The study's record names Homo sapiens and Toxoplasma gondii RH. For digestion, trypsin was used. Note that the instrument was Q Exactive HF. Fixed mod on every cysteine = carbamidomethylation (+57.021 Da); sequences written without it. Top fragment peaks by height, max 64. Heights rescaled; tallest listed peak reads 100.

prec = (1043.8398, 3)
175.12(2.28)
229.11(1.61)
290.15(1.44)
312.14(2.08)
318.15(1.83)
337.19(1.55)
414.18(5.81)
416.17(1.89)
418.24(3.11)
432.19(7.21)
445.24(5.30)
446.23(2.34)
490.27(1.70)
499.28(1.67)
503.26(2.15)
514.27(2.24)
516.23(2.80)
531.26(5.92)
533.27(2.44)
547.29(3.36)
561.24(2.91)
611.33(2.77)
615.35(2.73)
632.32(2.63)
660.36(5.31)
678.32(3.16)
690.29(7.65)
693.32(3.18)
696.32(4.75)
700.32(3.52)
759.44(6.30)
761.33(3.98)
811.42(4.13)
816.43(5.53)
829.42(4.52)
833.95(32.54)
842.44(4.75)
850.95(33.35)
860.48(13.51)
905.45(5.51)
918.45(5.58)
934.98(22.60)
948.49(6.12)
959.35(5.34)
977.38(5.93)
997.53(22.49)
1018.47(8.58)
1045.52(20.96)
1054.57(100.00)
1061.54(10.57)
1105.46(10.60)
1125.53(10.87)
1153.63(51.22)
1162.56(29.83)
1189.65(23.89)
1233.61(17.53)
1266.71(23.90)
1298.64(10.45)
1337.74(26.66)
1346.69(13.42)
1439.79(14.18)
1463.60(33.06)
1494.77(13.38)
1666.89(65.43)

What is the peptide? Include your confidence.
PGMQFEATDQATGEPMTALVGHTVLEATAR
How sure: 99%
Could also be: none close

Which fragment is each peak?
175.12 (y_1), 414.18 (b_4), 418.24 (y_4), 490.27 (y_9-18^2), 499.28 (y_9^2), 514.27 (int(PMTAL)), 547.29 (y_5), 561.24 (b_5), 660.36 (y_6), 690.29 (b_6), 759.44 (y_7), 761.33 (b_7), 833.95 (y_16^2), 860.48 (y_8), 918.45 (y_18-17^2), 997.53 (y_9), 1054.57 (y_10), 1105.46 (b_10), 1153.63 (y_11), 1266.71 (y_12), 1337.74 (y_13), 1463.60 (b_14), 1666.89 (y_16)